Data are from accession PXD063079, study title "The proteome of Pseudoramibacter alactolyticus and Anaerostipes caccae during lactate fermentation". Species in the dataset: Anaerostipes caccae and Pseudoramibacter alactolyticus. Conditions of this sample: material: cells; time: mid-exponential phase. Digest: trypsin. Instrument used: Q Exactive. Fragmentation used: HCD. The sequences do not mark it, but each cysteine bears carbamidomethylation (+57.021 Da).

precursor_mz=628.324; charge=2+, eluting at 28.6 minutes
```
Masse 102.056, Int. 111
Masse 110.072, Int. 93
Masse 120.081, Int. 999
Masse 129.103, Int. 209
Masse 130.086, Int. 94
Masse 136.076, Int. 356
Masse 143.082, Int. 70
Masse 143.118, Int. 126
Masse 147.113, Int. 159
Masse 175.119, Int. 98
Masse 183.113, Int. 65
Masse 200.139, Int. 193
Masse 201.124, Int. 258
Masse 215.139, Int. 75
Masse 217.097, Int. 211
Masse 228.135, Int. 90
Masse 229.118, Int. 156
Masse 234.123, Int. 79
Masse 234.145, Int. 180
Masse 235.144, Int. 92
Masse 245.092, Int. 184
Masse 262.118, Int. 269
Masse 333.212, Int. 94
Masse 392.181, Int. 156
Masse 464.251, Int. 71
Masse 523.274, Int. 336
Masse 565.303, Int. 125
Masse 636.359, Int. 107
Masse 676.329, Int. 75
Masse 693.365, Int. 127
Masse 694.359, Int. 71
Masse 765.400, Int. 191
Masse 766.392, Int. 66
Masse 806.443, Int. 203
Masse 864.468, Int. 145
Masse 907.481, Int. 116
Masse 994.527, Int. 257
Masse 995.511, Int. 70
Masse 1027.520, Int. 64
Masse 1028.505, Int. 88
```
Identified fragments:
y1 +K 147.113
y2 +S 234.145
y3 +V 333.212
y4 +M 464.251
y5 +T 565.303
y6 +Q 693.365
y7 +L 806.443
y8 +T 907.481
y9 +S 994.527
b2 +FN 262.118
y1-18 129.103
y1-17 130.086
y6-17 676.329
b2-17 245.092
a2 234.123
internal TL 215.139
imm. F 120.081
Putative peptide: FNSTLQTMVSK
Probability correct: 99%
Competing matches: nothing close
Modified residues: none | Chemical formula: C54H90N14O18S | Intensity explained: 51% | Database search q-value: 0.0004 | Protein's organism: Anaerostipes caccae | Observed mass: 1254.633 Da | Order not shown by the fragments: F1-N2